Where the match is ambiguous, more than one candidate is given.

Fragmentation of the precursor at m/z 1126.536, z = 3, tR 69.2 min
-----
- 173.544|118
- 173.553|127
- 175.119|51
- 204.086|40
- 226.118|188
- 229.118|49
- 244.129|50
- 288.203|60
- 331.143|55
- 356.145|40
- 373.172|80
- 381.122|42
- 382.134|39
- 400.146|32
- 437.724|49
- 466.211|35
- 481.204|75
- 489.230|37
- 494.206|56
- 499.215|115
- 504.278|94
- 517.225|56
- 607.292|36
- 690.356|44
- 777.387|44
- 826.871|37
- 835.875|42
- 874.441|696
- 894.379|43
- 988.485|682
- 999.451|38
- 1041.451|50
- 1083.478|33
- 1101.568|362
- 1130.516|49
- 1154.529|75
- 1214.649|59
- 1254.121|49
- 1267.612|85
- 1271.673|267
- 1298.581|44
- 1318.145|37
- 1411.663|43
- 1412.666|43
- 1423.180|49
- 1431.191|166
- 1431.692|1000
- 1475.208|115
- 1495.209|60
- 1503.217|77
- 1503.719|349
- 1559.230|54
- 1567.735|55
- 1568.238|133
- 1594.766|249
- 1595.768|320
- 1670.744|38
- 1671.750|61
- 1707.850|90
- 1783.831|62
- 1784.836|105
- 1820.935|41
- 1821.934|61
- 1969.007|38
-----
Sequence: GSVEGSPEEC[+57.0215]LQHFLIYC[+57.0215]GLINPSWSELR
How sure: 0.99
Mods: carbamidomethylation on C10 and carbamidomethylation on C18 | Molecular formula: C149H225N39O47S2 | Matched intensity: 78% | Backbone bonds with an ion: 18 of 28 | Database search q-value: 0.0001
Assignments:
-----
- 173.544|118 "unassigned"
- 173.553|127 "unassigned"
- 175.119|51 "y1"
- 204.086|40 "unassigned"
- 226.118|188 "b3-H2O"
- 229.118|49 "internal VE"
- 244.129|50 "b3"
- 288.203|60 "y2"
- 331.143|55 "internal C[+57.0215]GL"
- 356.145|40 "internal PEE"
- 373.172|80 "b4"
- 381.122|42 "internal YC[+57.0215]G"
- 382.134|39 "unassigned"
- 400.146|32 "unassigned"
- 437.724|49 "y7 2+"
- 466.211|35 "unassigned"
- 481.204|75 "unassigned"
- 489.230|37 "a6"
- 494.206|56 "internal IYC[+57.0215]G"
- 499.215|115 "b6-H2O"
- 504.278|94 "y4"
- 517.225|56 "b6"
- 607.292|36 "unassigned"
- 690.356|44 "y5"
- 777.387|44 "y6"
- 826.871|37 "b15-H2O 2+"
- 835.875|42 "b15 2+"
- 874.441|696 "y7"
- 894.379|43 "unassigned"
- 988.485|682 "y8"
- 999.451|38 "unassigned"
- 1041.451|50 "unassigned"
- 1083.478|33 "unassigned"
- 1101.568|362 "y9"
- 1130.516|49 "unassigned"
- 1154.529|75 "unassigned"
- 1214.649|59 "y10"
- 1254.121|49 "unassigned"
- 1267.612|85 "unassigned"
- 1271.673|267 "y11"
- 1298.581|44 "unassigned"
- 1318.145|37 "y21 2+"
- 1411.663|43 "unassigned"
- 1412.666|43 "unassigned"
- 1423.180|49 "unassigned"
- 1431.191|166 "y23 2+"
- 1431.692|1000 "y12"
- 1475.208|115 "unassigned"
- 1495.209|60 "unassigned"
- 1503.217|77 "y25 2+"
- 1503.719|349 "unassigned"
- 1559.230|54 "y26-NH3 2+"
- 1567.735|55 "y26 2+"
- 1568.238|133 "y26 2+ isotope"
- 1594.766|249 "y13"
- 1595.768|320 "y13 isotope"
- 1670.744|38 "b15"
- 1671.750|61 "b15 isotope"
- 1707.850|90 "y14"
- 1783.831|62 "b16"
- 1784.836|105 "b16 isotope"
- 1820.935|41 "y15"
- 1821.934|61 "y15 isotope"
- 1969.007|38 "unassigned"
-----

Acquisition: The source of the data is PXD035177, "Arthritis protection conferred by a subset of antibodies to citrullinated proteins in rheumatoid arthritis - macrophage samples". Sample: Mus musculus. The proteins had been digested by trypsin. Spectra were recorded on Orbitrap Fusion Lumos using HCD fragmentation.